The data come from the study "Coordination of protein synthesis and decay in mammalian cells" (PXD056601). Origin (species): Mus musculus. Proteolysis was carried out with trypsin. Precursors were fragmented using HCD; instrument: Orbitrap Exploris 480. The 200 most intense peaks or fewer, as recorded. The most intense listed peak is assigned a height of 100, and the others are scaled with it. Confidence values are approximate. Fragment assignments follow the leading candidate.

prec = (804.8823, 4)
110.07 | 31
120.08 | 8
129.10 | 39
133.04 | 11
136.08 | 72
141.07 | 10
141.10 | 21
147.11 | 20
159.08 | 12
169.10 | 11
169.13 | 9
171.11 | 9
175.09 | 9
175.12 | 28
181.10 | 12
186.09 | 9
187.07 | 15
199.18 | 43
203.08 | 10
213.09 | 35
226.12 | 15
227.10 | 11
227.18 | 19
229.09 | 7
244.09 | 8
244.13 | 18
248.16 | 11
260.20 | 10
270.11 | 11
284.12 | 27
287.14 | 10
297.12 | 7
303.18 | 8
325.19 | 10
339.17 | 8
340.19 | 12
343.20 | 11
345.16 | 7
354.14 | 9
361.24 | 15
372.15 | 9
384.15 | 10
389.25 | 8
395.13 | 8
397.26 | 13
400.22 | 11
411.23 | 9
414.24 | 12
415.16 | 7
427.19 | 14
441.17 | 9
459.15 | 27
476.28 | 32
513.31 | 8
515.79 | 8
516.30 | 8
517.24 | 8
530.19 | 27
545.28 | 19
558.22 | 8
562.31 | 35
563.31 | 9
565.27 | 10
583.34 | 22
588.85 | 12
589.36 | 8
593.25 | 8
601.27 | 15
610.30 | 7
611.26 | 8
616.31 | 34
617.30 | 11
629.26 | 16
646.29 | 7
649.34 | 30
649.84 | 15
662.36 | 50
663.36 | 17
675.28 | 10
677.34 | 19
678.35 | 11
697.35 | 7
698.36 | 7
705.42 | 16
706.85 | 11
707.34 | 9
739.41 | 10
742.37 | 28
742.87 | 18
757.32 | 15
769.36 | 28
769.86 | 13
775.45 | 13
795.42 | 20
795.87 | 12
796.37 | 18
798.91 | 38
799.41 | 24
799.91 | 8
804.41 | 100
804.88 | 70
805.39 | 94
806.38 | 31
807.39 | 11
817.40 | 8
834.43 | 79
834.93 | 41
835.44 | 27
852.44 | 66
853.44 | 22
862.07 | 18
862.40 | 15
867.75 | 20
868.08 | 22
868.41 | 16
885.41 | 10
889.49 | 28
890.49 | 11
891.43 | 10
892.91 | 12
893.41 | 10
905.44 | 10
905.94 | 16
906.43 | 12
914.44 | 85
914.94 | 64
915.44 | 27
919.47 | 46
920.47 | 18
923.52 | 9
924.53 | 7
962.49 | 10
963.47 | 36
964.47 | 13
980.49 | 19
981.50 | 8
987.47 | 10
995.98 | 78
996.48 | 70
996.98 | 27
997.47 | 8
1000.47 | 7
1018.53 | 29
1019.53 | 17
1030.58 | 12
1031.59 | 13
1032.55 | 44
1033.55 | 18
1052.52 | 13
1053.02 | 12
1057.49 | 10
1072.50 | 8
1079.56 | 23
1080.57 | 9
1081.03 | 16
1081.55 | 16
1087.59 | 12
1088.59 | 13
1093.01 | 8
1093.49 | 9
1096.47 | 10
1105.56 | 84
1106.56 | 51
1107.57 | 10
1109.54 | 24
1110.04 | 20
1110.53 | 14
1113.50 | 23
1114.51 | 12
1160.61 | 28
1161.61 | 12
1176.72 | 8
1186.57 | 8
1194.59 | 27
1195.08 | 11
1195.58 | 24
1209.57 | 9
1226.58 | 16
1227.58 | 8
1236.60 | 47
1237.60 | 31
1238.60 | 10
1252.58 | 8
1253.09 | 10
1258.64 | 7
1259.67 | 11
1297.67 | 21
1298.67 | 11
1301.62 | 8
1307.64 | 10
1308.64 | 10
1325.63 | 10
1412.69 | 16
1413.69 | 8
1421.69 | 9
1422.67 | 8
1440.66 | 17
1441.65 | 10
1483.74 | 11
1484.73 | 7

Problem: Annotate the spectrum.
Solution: y1+ = 175.12 | y2+ = 303.18 | y4+ = 562.31 | y5+ = 677.34 | y5++ = 339.17 | y7+ = 919.47 | y8+ = 1032.55 | y9+ = 1160.61 | y10+ = 1297.67 | y10++ = 649.34 | y11+ = 1412.69 | y11++ = 706.85 | y12+ = 1483.74 | y12++ = 742.37 | y13++ = 798.91 | y14++ = 834.43 | y15++ = 914.44 | y16++ = 995.98 | y17++ = 1052.52 | y18++ = 1081.03 | y19++ = 1109.54 | y22++ = 1252.58 | y23+++ = 867.75 | y24+++ = 891.43 | b2+ = 244.13 | b3+ = 343.20 | b4+ = 414.24 | b5+ = 545.28 | b6+ = 616.31 | b9+ = 885.41 | b12+ = 1113.50 | b13+ = 1226.58 | y15-H2O++ = 905.44 | y15-NH3++ = 905.94 | y16-NH3++ = 987.47 | y21-NH3++ = 1186.57 | b2-H2O+ = 226.12 | b2-NH3+ = 227.10 | b3-H2O+ = 325.19 | b12-NH3+ = 1096.47 | b13-NH3+ = 1209.57 | parent++++ = 804.88 | AP-CO internal = 141.10 | AD-CO internal = 159.08 | AP internal = 169.10 | VA internal = 171.11 | AM-CO internal = 175.09 | AD internal = 187.07 | IL-CO internal = 199.18 | AM internal = 203.08 | PD internal = 213.09 | IL internal = 227.18 | GNG internal = 229.09 | PDG internal = 270.11 | APD internal = 284.12 | C[Carbamidomethyl]AL internal = 345.16 | PDGN internal = 384.15 | YC[Carbamidomethyl]A internal = 395.13 | MAPD internal = 415.16 | PDGNG internal = 441.17 | immonium H = 110.07 | immonium C(cam) = 133.04 | immonium Y = 136.08 | y4+ isotope = 563.31 | y10++ isotope = 649.84 | y5+ isotope = 678.35 | y12++ isotope = 742.87 | y13++ isotope = 799.41 | y13++ 2nd isotope = 799.91 | y23+++ isotope = 868.08 | y23+++ 2nd isotope = 868.41 | y15-NH3++ isotope = 906.43 | y15++ isotope = 914.94 | y15++ 2nd isotope = 915.44 | y7+ isotope = 920.47 | y16++ isotope = 996.48 | y16++ 2nd isotope = 996.98 | y8+ isotope = 1033.55 | y17++ isotope = 1053.02 | y19++ isotope = 1110.04 | y19++ 2nd isotope = 1110.53 | b12+ isotope = 1114.51 | y9+ isotope = 1161.61 | b13+ isotope = 1227.58 | y22++ isotope = 1253.09 | y10+ isotope = 1298.67 | y11+ isotope = 1413.69

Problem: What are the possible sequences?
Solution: DKVAMAPDGNGGLYC[Carbamidomethyl]ALADHQILEDMKQR - 99%

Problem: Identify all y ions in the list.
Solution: y1, y2, y4, y5, y7, y8, y9, y10, y11, y12, y13, y14, y15, y16, y17, y18, y19, y22, y23 and y24.

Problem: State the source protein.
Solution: UDP-N-acetylhexosamine pyrophosphorylase-like protein 1 (Uap1l1, Q3TW96), residues 217 to 245.

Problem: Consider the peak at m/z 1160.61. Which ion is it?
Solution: m/z 1160.61 is identified as y9+, representing the last 9 residues (QILEDMKQR), charge 1+.

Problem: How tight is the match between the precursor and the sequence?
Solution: Theory gives m/z 804.8863; the error is then -5.0 ppm.